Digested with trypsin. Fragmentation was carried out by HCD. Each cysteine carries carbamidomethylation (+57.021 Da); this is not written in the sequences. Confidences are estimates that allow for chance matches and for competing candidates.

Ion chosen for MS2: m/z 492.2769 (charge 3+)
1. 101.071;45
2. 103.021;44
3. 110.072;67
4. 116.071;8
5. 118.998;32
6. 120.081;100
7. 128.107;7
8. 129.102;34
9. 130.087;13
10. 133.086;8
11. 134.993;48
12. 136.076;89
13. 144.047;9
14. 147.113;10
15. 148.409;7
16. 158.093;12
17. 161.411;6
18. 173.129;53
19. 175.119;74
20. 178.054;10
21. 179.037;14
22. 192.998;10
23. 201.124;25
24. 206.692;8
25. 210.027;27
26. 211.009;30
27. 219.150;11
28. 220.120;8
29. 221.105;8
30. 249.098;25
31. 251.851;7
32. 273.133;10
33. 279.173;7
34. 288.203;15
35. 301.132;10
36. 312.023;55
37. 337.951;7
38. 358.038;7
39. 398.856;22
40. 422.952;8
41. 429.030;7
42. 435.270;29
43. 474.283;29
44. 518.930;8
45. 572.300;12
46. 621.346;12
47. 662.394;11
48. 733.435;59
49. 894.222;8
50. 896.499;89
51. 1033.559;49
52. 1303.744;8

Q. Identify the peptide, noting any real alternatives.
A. ISLQHYANLFIR (near certain, 99%)

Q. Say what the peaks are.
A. y1 = 175.12 | y2 = 288.20 | y3 = 435.27 | y5 = 662.39 | y6 = 733.44 | y7 = 896.50 | y8 = 1033.56 | b2 = 201.12 | y1-NH3 = 158.09 | a2 = 173.13 | Imm-Q = 101.07 | Imm-H = 110.07 | Imm-F = 120.08 | Imm-Y = 136.08

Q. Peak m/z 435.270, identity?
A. At m/z 435.270 the ion is y3, which denotes the last 3 residues (FIR), charge 1+.